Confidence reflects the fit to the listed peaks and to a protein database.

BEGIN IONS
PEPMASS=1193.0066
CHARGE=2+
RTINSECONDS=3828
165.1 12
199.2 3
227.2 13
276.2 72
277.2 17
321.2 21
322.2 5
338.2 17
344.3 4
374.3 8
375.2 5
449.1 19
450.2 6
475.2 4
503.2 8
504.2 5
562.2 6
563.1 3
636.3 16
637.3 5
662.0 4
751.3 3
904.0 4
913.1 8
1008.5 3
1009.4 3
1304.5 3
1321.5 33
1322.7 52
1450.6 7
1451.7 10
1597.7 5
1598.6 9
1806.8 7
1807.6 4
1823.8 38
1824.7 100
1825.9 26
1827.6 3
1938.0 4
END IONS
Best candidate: [Acetyl]-MFQIPEFEPSEQEDSSSAER
Est. probability: 99%
Molecular formula: C101H149N25O40S | Monoisotopic mass: 2384.0114 Da | Precursor mass error: -5.4 ppm | Bond coverage: 10 of 19 | Protein's organism: Homo sapiens | Residues whose order the peaks leave open: M1-F2, P5-E6, P9-E11, Q12-E13, A18-R20
Ions assigned: 1823.8 (y16), 1321.5 (y12), 321.2 (b2), 449.1 (b3), 636.3 (y6), 1806.8 (y16-NH3), 1450.6 (y13), 562.2 (b4), 450.2 (b3 isotope), 375.2 (y3), 1597.7 (y14), 637.3 (y6 isotope), 1807.6 (y16-NH3 isotope), 751.3 (y7), 1008.5 (y9), 1304.5 (y12-NH3)

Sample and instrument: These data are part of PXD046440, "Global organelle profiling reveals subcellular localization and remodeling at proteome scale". The study covers Homo sapiens and Human coronavirus OC43. Recorded for this sample: strain: HEK293; material: cells. The digesting enzyme was trypsin. The peptide ions were fragmented by HCD; the mass spectrometer was Orbitrap Fusion Lumos. Expect fragment mass errors of up to 0.5 m/z.